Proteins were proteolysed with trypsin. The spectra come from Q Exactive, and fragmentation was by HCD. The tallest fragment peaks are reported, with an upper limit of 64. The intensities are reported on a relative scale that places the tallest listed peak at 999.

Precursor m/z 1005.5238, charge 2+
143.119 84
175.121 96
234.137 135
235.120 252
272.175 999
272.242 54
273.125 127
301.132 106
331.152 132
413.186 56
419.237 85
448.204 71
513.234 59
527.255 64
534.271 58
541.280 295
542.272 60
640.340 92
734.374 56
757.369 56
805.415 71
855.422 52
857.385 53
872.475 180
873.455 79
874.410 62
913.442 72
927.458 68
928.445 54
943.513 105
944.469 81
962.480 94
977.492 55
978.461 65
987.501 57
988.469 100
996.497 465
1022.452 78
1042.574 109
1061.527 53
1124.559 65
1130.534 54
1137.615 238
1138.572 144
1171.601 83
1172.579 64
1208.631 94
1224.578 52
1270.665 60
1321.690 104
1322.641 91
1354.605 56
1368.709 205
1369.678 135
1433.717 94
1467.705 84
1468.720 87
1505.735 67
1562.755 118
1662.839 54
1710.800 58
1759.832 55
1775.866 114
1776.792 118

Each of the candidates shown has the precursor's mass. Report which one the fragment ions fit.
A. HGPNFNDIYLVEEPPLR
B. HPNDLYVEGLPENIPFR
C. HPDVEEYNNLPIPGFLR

Answer: B
Per candidate, the matched b and y ions number 2 for A, 11 for B and 3 for C.

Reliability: 0.99
Peak labels: 175.12 y1; 235.12 b2; 331.15 b3-H2O; 419.24 y3; 513.23 b9++; 855.42 y7-NH3; 872.48 y7; 928.45 y16-NH3++; 996.50 parent-H2O++; 1042.57 y9; 1138.57 b10; 1171.60 y10; 1270.67 y11; 1433.72 y12; 1775.87 y15